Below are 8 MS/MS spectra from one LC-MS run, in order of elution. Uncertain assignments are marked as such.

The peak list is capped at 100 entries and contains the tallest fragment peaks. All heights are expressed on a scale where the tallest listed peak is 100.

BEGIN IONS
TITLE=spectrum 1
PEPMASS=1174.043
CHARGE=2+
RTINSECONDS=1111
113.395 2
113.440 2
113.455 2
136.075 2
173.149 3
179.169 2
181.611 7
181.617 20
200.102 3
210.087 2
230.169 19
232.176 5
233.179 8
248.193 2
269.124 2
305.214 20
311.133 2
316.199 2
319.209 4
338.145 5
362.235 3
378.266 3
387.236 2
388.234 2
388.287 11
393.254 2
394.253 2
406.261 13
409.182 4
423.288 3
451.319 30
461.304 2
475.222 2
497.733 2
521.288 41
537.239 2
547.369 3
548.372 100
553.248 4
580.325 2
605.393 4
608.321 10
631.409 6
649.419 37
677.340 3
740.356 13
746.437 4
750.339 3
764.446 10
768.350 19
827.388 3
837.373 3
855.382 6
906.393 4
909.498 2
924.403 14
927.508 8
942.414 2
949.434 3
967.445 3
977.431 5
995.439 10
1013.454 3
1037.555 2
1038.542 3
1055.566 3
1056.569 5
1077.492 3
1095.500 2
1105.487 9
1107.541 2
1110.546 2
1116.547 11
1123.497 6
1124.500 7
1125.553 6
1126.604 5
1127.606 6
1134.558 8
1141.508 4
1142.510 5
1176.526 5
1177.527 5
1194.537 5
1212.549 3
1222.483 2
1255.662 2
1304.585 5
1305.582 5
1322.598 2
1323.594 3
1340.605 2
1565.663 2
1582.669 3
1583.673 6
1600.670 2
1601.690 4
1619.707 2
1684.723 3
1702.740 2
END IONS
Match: (+304.21)-TDSC(+57.02)SS(+79.97)AQAQYDTPK(+304.21) - 98%
Peaks accounted for: y2 548.372 | b2 521.288 | y3 649.419 | y1 451.319 | intact tag 305.214 | b4 768.350 | b6-H3PO4 924.403 | a4 740.356 | b1 406.261 | b7-H3PO4 995.439 | b3 608.321 | y4 764.446 | y5 927.508 | b8-H3PO4 M+1 1124.500 | b5 855.382 | y3-H2O 631.409 | y7 M+1 1127.606 | b8-H3PO4 1123.497 | b9-H3PO4 1194.537 | y7 1126.604 | y4-H2O 746.437 | y6-NH3 1038.542 | a5 827.388 | a1 378.266 | b5-H2O 837.373 | y6 1055.566 | b10-H3PO4 M+1 1323.594 | int AQ 200.102 | b4-H2O 750.339 | y5-H2O 909.498 | a3 580.325 | Y immonium 136.075 | b12-H3PO4 1600.670 | b10-H3PO4 1322.598 | y6-H2O 1037.555

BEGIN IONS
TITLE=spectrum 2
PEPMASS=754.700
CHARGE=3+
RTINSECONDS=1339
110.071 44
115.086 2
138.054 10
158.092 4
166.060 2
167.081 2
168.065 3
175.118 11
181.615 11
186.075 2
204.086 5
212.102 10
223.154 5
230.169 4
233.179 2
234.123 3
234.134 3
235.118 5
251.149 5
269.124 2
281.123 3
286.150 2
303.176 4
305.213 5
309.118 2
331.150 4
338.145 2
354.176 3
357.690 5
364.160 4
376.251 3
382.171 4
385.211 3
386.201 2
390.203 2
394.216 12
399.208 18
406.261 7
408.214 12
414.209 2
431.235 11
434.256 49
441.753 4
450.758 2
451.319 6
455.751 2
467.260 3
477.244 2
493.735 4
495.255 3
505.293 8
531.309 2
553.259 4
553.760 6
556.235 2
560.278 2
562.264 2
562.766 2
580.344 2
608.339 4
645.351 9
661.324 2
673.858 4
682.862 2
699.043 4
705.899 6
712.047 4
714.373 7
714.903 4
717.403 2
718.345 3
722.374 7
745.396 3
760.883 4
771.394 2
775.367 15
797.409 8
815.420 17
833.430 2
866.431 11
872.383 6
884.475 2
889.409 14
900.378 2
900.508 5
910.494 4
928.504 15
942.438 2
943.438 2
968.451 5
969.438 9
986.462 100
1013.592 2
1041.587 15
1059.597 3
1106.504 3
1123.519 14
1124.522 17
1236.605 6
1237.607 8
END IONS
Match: (+304.21)-EPNS(+79.97)TILHPNGGTEQGAR - 90%; alternatively (+304.21)-EPNST(+79.97)ILHPNGGTEQGAR - 5%
Peaks accounted for, assuming the first: y10 986.462 | b1 434.256 | H immonium 110.071 | b5-H3PO4 815.420 | y11 M+1 1124.522 | y8 775.367 | b6-H3PO4 928.504 | b7-H3PO4 1041.587 | y11 1123.519 | y9 889.409 | y4 431.235 | y1 175.118 | int PN 212.102 | y10-NH3 969.438 | b3 645.351 | y12 M+1 1237.607 | b4-H3PO4 714.373 | a1 406.261 | y12 1236.605 | y9-NH3 872.383 | intact tag 305.213 | int HP 235.118 | int LH 251.149 | y10-H2O 968.451 | int LH-CO 223.154 | y3 303.176 | y10++ 493.735 | y1-NH3 158.092 | y11-H2O++ 553.259 | y7 718.345 | y11-NH3 1106.504 | y4-NH3 414.209 | y11++ M+1 562.766 | y3-NH3 286.150 | y5 560.278 | int PNG 269.124 | y11++ 562.264 | int PNGGTE 556.235 | b2 531.309 | y6 661.324

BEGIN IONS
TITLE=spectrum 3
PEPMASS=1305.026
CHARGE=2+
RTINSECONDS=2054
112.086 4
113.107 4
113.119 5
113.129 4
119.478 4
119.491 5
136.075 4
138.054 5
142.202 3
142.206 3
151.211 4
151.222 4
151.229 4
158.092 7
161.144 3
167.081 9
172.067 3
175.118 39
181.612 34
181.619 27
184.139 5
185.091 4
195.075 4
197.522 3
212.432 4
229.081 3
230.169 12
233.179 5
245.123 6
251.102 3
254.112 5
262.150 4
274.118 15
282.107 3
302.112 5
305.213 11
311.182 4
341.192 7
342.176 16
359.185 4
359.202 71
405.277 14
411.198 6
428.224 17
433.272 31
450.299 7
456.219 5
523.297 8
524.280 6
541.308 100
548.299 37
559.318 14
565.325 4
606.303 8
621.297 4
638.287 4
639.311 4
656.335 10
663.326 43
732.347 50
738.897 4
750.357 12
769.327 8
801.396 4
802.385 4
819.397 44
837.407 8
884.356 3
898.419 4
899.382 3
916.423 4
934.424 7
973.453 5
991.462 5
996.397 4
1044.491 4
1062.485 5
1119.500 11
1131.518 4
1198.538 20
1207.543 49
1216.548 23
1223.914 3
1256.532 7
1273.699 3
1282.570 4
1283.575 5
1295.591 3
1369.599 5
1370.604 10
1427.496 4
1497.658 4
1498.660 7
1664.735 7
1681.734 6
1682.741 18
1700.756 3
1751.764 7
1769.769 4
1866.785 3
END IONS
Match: (+304.21)-QDDS(+79.97)PSGASYGQDYDLS(+79.97)PSR - 90%; alternatively (+304.21)-QDDSPS(+79.97)GASYGQDYDLS(+79.97)PSR - 10%
Peaks accounted for, assuming the first: y5-H3PO4 541.308 | y3 359.202 | b4-H3PO4 732.347 | y7-H3PO4 819.397 | b3 663.326 | y1 175.118 | b2 548.299 | b1 433.272 | y4-H3PO4 428.224 | y3-NH3 342.176 | a1 405.277 | intact tag 305.213 | y10-H3PO4 1119.500 | y6-H3PO4 656.335 | int PS-H2O 167.081 | y3-H2O 341.192 | y8-H3PO4 934.424 | y1-NH3 158.092 | y2-NH3 245.123 | y16-H3PO4 1681.734 | b7-H3PO4 973.453 | y12-H3PO4 1369.599 | y9-H3PO4 1062.485 | y11-H3PO4 M+1 1283.575 | int PS 185.091 | R-NH3 immonium 112.086 | b9-H3PO4 1131.518 | b8-H3PO4 1044.491 | y2 262.150 | y11-H3PO4 1282.570 | b6-H3PO4 916.423 | Y immonium 136.075 | y14-H3PO4 1497.658 | b6-H2O 996.397 | int SY 251.102

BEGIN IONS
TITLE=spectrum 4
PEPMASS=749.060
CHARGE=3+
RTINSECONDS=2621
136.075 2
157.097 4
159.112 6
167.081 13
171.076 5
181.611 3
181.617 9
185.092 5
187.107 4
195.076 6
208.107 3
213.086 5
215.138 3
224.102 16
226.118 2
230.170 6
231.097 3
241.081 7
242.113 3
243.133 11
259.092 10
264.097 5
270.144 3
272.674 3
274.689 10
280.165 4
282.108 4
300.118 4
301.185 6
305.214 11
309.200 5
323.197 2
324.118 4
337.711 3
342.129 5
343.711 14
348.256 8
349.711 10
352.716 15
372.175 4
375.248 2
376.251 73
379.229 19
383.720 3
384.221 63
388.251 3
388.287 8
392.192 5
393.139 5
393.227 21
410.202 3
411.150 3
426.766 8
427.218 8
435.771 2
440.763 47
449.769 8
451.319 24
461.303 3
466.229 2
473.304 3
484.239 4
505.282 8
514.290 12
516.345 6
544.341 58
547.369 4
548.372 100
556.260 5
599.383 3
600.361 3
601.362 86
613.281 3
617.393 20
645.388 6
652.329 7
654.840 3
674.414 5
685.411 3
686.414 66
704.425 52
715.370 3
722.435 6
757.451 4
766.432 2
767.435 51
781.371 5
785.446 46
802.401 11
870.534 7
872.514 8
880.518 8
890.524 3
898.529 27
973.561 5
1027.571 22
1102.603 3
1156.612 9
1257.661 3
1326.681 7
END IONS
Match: (+304.21)-APAGPSLEETSVSS(+79.97)PK(+304.21) - 99%
Peaks accounted for: y2 548.372 | b4 601.362 | b1 376.251 | b3 544.341 | y4-H3PO4 704.425 | b6-H2O 767.435 | b6 785.446 | b7 898.529 | y1 451.319 | b8 1027.571 | y3-H3PO4 617.393 | int GPS-H2O 224.102 | y4-H3PO4++ 352.716 | int PS-H2O 167.081 | y4 802.401 | intact tag 305.214 | int LE 243.133 | int EE 259.092 | y2++ 274.689 | b9 1156.612 | b7-H2O 880.518 | int PSLE 427.218 | a1 348.256 | int EE-H2O 241.081 | b11-H2O 1326.681 | a7 870.534 | a3 516.345 | int SV-CO 159.112 | int ET-H2O 213.086 | int PS 185.092 | y3-H3PO4++ 309.200 | int PSLEE 556.260 | int PS-CO 157.097 | a6 757.451 | int SV 187.107 | int LEE 372.175 | int ET 231.097 | b2 473.304 | y3 715.370 | int PAGPS 410.202 | y6-H3PO4 890.524 | int GPS 242.113 | b10 1257.661 | int LE-CO 215.138 | int PAG 226.118

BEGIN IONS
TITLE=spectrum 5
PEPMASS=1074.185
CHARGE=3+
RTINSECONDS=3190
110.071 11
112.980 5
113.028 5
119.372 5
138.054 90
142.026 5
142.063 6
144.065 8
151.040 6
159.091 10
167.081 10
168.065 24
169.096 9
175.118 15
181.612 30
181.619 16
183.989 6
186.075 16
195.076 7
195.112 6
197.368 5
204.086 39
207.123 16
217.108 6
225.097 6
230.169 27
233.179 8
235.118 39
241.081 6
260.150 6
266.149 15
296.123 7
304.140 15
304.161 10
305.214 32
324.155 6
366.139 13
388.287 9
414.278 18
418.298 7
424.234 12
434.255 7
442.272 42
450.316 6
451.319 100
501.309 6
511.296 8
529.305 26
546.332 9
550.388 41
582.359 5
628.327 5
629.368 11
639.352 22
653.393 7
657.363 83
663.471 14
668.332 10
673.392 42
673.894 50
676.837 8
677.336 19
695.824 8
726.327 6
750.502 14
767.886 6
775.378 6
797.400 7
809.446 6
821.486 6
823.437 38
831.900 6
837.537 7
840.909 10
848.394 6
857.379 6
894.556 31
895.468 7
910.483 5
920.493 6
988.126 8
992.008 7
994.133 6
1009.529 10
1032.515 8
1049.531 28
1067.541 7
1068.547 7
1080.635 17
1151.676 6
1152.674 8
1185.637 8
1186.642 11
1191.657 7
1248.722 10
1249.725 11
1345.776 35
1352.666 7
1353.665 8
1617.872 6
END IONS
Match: (+304.21)-HSQPS(+79.97)PEPHS(+79.97)PTEPPAWGSSIVK(+304.21) - 75%; alternatively (+304.21)-HSQPSPEPHS(+79.97)PT(+79.97)EPPAWGSSIVK(+304.21) - 20%
Peaks accounted for, assuming the first: y1 451.319 | b3 657.363 | y10++ M+1 673.894 | y10++ 673.392 | b1 442.272 | y2 550.388 | int PH 235.118 | b5-H3PO4 823.437 | y10 1345.776 | intact tag 305.214 | y6 894.556 | b7-H3PO4 1049.531 | b2 529.305 | b3-H2O 639.352 | a1 414.278 | y7 1080.635 | int PH-CO 207.123 | int PPA 266.149 | y3 663.471 | y4 750.502 | y9 M+1 1249.725 | H immonium 110.071 | a3 629.368 | y9 1248.722 | W immonium 159.091 | int PA 169.096 | y8 M+1 1152.674 | b2-H2O 511.296 | y5 837.537 | int PP 195.112 | b6-H3PO4 920.493 | y8 1151.676 | a2 501.309 | int PEP 324.155

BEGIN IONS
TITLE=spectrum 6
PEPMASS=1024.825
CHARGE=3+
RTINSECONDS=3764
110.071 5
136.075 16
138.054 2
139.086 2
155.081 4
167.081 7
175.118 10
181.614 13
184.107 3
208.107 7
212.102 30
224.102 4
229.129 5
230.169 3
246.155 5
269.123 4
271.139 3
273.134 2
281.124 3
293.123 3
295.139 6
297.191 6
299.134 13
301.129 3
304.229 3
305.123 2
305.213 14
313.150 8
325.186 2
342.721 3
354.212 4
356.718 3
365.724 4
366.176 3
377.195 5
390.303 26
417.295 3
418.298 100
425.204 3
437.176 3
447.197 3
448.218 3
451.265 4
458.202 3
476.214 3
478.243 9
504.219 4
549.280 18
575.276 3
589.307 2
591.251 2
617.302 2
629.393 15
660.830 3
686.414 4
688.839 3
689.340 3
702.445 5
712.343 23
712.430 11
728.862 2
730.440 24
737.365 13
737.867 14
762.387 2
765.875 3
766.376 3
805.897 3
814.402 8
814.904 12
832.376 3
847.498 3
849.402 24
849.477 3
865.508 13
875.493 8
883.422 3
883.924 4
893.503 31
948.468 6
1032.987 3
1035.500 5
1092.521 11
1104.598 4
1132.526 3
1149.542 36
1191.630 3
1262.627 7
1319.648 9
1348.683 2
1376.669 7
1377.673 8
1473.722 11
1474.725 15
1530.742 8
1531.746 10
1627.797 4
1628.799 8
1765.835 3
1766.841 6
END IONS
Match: (+304.21)-LPNTYPNSSS(+79.97)PGPGGLGGSVHYATMAR - 75%; alternatively (+304.21)-LPNTYPNSS(+79.97)SPGPGGLGGSVHYATMAR - 20%
Peaks accounted for, assuming the first: b1 418.298 | y11 1149.542 | b5 893.503 | int PN 212.102 | a1 390.303 | y7 849.402 | b4 730.440 | y6 712.343 | y5 549.280 | Y immonium 136.075 | b3 629.393 | y15 M+1 1474.725 | intact tag 305.213 | y15++ M+1 737.867 | y15++ 737.365 | int PNS 299.134 | a5 865.508 | y17++ M+1 814.904 | y15 1473.722 | y10 1092.521 | b4-H2O 712.430 | y16 M+1 1531.746 | y1 175.118 | y4 478.243 | y13 1319.648 | int PNT 313.150 | b5-H2O 875.493 | y14 M+1 1377.673 | y17++ 814.402 | y16 1530.742 | y17 M+1 1628.799 | y12 1262.627 | y14 1376.669 | int PNT-H2O 295.139 | y8 948.468 | y2 246.155 | y9 1035.500 | a4 702.445 | H immonium 110.071 | y3 377.195 | y2-NH3 229.129 | int PG 155.081 | y17 1627.797 | int GPGG 269.123 | b7 1104.598 | y11++ 575.276 | int PNS-H2O 281.124 | int PN-CO 184.107 | y7++ 425.204 | int HY 301.129 | y16++ M+1 766.376 | int PNTY 476.214 | y11-NH3 1132.526 | b8 1191.630 | y7-NH3 832.376 | y14++ M+1 689.340 | int PGPGG 366.176 | y16++ 765.875 | y14++ 688.839 | int HY-CO 273.134 | int PGGL 325.186

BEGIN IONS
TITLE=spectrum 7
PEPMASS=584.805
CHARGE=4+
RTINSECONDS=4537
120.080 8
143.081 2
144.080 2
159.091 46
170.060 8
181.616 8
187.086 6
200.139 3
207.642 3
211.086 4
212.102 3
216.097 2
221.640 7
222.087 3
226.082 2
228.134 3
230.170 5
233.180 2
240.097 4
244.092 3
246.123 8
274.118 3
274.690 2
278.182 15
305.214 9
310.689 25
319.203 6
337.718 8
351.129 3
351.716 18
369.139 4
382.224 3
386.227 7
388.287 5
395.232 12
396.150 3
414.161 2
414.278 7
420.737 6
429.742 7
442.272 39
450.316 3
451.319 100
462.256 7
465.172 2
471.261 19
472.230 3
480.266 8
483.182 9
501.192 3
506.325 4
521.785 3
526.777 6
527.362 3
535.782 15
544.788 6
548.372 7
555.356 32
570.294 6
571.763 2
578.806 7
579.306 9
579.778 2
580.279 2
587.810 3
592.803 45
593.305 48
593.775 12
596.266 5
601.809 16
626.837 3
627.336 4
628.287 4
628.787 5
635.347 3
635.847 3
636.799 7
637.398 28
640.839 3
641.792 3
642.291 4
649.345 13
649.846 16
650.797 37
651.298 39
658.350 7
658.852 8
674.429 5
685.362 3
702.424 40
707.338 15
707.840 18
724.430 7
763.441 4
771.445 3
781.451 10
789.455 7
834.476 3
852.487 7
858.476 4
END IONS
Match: (+304.21)-HLFSS(+79.97)TENLAAGSWK(+304.21) - 90%; alternatively (+304.21)-HLFSST(+79.97)ENLAAGSWK(+304.21) - 5%
Peaks accounted for, assuming the first: y1 451.319 | W immonium 159.091 | b3 702.424 | b1 442.272 | b8++ M+1 651.298 | b8++ 650.797 | b2 555.356 | y2 637.398 | y2-NH3++ 310.689 | b9++ M+1 707.840 | b3++ 351.716 | b8-H3PO4++ 601.809 | b2++ 278.182 | b9++ 707.338 | b4++ 395.232 | b7++ 593.775 | y4 781.451 | intact tag 305.214 | b6-H3PO4++ 480.266 | int SW-CO 246.123 | F immonium 120.080 | b9-H3PO4++ M+1 658.852 | y3 724.430 | a1 414.278 | y5 852.487 | b9-H3PO4++ 658.350 | b1++ 221.640 | b4-H2O++ 386.227 | b5-H3PO4++ 429.742 | b4 789.455 | b7-H3PO4++ 544.788 | y2++ 319.203 | a3 674.429 | b8-H2O++ M+1 642.291 | y4-H2O 763.441 | b5-H3PO4 858.476 | y4-H2O++ 382.224 | y5-H2O 834.476 | a2 527.362 | int SW 274.118 | int NL-CO 200.139 | int NL 228.134 | b4-H2O 771.445 | int EN 244.092 | b8-H2O++ 641.792 | int AGS 216.097 | int EN-H2O 226.082 | int AA 143.081

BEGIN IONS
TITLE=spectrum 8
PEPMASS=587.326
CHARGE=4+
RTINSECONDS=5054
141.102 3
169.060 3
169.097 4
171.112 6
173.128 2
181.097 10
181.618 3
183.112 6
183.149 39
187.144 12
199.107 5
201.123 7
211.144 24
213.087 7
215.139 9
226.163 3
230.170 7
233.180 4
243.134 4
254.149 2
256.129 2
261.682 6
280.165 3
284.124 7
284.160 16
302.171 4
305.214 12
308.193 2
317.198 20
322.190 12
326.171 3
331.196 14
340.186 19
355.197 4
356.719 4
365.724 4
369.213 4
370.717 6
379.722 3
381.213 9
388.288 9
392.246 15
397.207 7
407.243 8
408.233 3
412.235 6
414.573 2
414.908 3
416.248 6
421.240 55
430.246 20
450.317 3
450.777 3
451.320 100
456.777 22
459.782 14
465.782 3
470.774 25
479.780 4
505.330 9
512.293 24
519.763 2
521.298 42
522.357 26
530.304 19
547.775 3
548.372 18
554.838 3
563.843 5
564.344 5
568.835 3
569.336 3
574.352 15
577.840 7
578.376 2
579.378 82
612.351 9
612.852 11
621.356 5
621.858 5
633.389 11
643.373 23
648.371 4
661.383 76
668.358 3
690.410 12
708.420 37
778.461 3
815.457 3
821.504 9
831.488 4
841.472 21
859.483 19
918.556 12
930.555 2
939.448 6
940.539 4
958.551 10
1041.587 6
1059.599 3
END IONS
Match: (+304.21)-SLS(+79.97)SPTVTLSAPLEGAK(+304.21) - 60%; alternatively (+304.21)-SLSS(+79.97)PTVTLSAPLEGAK(+304.21) - 40%
Peaks accounted for, assuming the first: y1 451.320 | y3 579.378 | b4-H3PO4 661.383 | y4 708.420 | y2 522.357 | b6-H3PO4 859.483 | int PLE 340.186 | y8-NH3++ 530.304 | int TVT-H2O 284.160 | b1 392.246 | b3-H3PO4 574.352 | y6++ 459.782 | y4-H2O 690.410 | y6 918.556 | intact tag 305.214 | b7-H3PO4 958.551 | b2 505.330 | y5 821.504 | int PLEG 397.207 | y2++ 261.682 | b6-H2O 939.448 | int TVT 302.171 | int LSAP 369.213 | b8-H3PO4 1059.599 | y6-H2O++ 450.777 | y1++ 226.163 | int SAP 256.129

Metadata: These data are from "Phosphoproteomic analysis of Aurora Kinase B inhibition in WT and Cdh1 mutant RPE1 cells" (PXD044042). The sample analysed here came from Homo sapiens. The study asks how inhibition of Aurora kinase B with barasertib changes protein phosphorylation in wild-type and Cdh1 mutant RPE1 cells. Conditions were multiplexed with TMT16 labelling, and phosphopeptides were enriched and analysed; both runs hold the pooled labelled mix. Urea lysis, reduction/alkylation, LysC/trypsin digestion, TMT16 labelling, pooling, Fe-NTA phosphopeptide enrichment, StageTip desalting; hrMS2 on Orbitrap Eclipse (flow-through fractionated by basic reverse phase for RTS-SPS-MS3). Recorded for this sample: strain: RPE1; material: cells; tmt mix: wild type and Cdh1 mutant, barasertib and untreated. The protein sample was treated with trypsin for digestion. Mass spectrometer Orbitrap Eclipse, fragmentation HCD.